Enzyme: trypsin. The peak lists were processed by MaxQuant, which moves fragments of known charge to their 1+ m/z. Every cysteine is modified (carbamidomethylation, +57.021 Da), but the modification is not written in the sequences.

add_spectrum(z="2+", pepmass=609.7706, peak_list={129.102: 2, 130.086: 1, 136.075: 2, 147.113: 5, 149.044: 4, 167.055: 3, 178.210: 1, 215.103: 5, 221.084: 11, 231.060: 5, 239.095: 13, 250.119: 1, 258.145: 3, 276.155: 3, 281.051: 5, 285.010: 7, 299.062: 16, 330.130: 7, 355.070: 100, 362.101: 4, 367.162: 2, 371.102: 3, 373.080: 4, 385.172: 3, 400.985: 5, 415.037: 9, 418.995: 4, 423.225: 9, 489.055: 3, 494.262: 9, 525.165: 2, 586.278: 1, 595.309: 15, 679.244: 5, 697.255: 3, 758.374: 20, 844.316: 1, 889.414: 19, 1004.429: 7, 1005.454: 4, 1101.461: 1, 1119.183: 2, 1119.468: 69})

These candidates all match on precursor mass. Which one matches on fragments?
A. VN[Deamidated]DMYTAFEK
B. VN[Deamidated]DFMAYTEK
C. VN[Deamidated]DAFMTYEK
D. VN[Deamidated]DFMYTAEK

Which one? A, VN[Deamidated]DMYTAFEK. b and y ions with a match: 10 for A, 7 for B, 7 for C and 7 for D.

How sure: almost certain, 99%
Fragment annotation:
ion	m/z
y9	1119.47
y6	758.37
y7	889.41
y5	595.31
y4	494.26
y3	423.23
b3	330.13
int(N[Deamidated]D)	231.06
y1	147.11
b2	215.10
int(N[Deamidated]DM)	362.10
y2	276.16
y2-H2O	258.15
int(N[Deamidated]DMY)	525.17
Imm-Y	136.08
y1-H2O	129.10
y9-H2O	1101.46
y1-NH3	130.09